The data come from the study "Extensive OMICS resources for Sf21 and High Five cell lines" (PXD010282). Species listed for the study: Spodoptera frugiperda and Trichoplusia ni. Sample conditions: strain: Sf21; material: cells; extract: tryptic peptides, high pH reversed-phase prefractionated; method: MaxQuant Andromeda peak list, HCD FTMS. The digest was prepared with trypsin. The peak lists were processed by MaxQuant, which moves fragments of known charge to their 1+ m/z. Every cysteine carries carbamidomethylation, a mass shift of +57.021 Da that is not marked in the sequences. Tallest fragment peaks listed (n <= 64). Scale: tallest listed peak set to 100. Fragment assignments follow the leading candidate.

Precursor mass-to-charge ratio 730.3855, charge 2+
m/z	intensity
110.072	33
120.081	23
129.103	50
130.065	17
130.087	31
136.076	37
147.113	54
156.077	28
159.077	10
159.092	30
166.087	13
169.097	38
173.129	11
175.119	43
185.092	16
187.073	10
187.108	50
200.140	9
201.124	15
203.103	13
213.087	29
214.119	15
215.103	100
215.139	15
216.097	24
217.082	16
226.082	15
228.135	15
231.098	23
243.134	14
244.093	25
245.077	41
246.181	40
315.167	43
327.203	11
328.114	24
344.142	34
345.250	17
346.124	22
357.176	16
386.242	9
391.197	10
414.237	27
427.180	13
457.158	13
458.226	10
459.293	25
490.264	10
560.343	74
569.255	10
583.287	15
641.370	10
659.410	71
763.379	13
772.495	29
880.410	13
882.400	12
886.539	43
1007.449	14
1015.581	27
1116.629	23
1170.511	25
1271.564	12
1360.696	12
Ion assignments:
y(1)-H2O 129.103
y(1)-NH3 130.087
y(1) 147.113
int(VT-CO) 173.129
a(2) 187.108
int(NL-CO) 200.140
int(VT) 201.124
int(ET-CO) 203.103
int(ET-H2O) 213.087
int(NV) 214.119
b(2) 215.103
int(TN) 216.097
int(DE-CO) 217.082
int(EN-H2O) 226.082
int(NL) 228.135
int(ET) 231.098
int(EN) 244.093
int(DE) 245.077
y(2) 246.181
int(VTN) 315.167
int(NLV) 327.203
int(DET-H2O) 328.114
b(3) 344.142
y(3) 345.250
int(DET) 346.124
int(ENL) 357.176
int(VTNV) 414.237
b(4)-H2O 427.180
int(TENL) 458.226
y(4) 459.293
y(5) 560.343
y(6) 659.410
y(7) 772.495
y(8) 886.539
y(9) 1015.581
y(10) 1116.629
y(12) 1360.696
Best hit: VDETENLVTNVVK
Estimated probability: 0.99
PTMs: none; Chemical formula: C62H106N16O24; Calculated mass: 1458.7566 Da; Precursor error: -0.1 ppm; Share of listed intensity explained: 69%; Bonds covered: 12 of 12; Precursor neutral mass: 1458.756 Da